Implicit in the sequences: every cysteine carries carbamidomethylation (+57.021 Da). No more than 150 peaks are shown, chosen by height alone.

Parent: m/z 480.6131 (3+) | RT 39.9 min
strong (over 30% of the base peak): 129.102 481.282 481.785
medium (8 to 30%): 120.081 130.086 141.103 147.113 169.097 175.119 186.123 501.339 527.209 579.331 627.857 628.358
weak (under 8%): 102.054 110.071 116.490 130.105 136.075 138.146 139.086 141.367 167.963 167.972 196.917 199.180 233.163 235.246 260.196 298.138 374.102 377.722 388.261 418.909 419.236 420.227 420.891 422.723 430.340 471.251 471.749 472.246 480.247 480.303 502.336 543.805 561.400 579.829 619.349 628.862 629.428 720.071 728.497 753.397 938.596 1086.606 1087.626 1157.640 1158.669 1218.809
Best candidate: GKPAENDVKLGALK [99%]
Modifications: none; Calculated mass: 1438.8144 Da; Precursor mass error: +2.1 ppm; Bond coverage: 9 of 13; Protein match: Ubiquitin-like domain-containing CTD phosphatase 1 (UBLCP1, Q8WVY7); Protein positions: 52-65; Organism: Homo sapiens; Measured neutral mass: 1438.817 Da
Assignments: 129.10 y1-H2O, 627.86 y12++, 147.11 y1, 628.36 y12++ iso1, 169.10 b2-NH3, 186.12 b2, 130.09 y1-NH3, 527.21 int(PAEND), 579.33 y11++, 501.34 y5, 629.43 y6, 628.86 y12++ iso2, 130.11 y1-H2O iso1, 298.14 int(PAE), 579.83 y11++ iso1, 418.91 y12+++, 543.81 y10++, 1157.64 y11, 388.26 y4, 260.20 y2, 1086.61 y10, 619.35 y12-NH3++, 102.05 imm(E), 728.50 y7

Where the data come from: The sample comes from Homo sapiens. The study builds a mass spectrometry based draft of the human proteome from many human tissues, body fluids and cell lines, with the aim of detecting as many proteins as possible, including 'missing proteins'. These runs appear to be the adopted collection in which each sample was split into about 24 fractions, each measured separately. The enzyme used for digestion was trypsin. Fragmentation was done with HCD.